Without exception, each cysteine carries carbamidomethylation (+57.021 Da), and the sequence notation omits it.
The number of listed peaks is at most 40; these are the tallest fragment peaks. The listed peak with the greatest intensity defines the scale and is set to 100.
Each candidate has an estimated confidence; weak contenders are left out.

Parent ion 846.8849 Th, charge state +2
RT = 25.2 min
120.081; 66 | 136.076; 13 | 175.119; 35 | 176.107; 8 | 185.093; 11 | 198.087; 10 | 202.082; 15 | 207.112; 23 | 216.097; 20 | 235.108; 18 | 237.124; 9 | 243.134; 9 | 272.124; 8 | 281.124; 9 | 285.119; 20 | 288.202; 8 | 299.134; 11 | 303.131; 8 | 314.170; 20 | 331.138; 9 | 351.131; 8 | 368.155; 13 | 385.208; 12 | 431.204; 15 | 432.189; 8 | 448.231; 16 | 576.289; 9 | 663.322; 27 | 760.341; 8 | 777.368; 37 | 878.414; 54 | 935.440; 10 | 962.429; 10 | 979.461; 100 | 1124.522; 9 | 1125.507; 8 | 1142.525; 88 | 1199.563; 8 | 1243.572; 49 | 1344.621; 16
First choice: FSNTTYTTNSQCIR, 99%
Chemical formula: C70H109N21O26S; Theoretical neutral mass: 1691.7573 Da; Precursor error: -1.2 ppm; Observed mass: 1691.755 Da; Stretches of unproven order: F1-S2
Marked peaks: [(120.08, "imm(F)"), (136.08, "imm(Y)"), (175.12, "y(1)"), (198.09, "internal NT-H2O"), (202.08, "internal SN"), (207.11, "a(2)"), (216.10, "internal NT"), (235.11, "b(2)"), (285.12, "internal SNT-H2O"), (288.20, "y(2)"), (303.13, "internal SNT"), (331.14, "b(3)-H2O"), (431.20, "y(3)-NH3"), (432.19, "b(4)-H2O"), (448.23, "y(3)"), (576.29, "y(4)"), (663.32, "y(5)"), (760.34, "y(6)-NH3"), (777.37, "y(6)"), (878.41, "y(7)"), (962.43, "y(8)-NH3"), (979.46, "y(8)"), (1124.52, "y(9)-H2O"), (1125.51, "y(9)-NH3"), (1142.53, "y(9)"), (1243.57, "y(10)"), (1344.62, "y(11)")]

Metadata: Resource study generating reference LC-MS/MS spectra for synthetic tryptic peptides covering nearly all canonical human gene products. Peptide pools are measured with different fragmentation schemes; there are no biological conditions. Experimental condition: run type: standard. The technique used to fragment the peptides was HCD. Origin: chemical peptide synthesis.